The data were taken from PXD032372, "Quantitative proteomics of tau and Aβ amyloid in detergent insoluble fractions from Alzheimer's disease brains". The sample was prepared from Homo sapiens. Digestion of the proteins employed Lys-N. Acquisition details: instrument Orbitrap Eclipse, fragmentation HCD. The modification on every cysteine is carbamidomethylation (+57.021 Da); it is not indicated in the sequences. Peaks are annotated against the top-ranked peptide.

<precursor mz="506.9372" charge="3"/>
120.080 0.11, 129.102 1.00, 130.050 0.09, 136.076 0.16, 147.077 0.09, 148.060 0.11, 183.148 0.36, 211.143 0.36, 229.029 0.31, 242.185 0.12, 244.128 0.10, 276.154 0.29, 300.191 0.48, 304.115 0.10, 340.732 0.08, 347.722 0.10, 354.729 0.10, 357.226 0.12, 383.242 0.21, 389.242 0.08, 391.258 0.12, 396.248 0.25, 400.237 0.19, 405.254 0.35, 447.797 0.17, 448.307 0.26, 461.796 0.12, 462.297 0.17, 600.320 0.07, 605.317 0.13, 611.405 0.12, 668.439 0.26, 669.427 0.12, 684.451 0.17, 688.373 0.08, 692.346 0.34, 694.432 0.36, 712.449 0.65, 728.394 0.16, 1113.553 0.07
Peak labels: 148.060 -> y(1), 276.154 -> y(2), 389.242 -> y(3), 605.317 -> y(5), 692.346 -> y(6), 244.128 -> b(2), 728.394 -> b(6), 130.050 -> y(1)-H2O, 1113.553 -> b(10)-NH3
Likeliest peptide: KDKLDQVSSEIKE
Reliability: 99%
Mods: none
Chemical formula: C64H111N17O25
Calculated monoisotopic mass: 1517.7937 Da
Precursor mass error: -2.6 ppm
Matched intensity: 16%
Cleavages seen: 7 of 12
Residues the ladder does not order: K1-D2, K3-Q6, S9-E10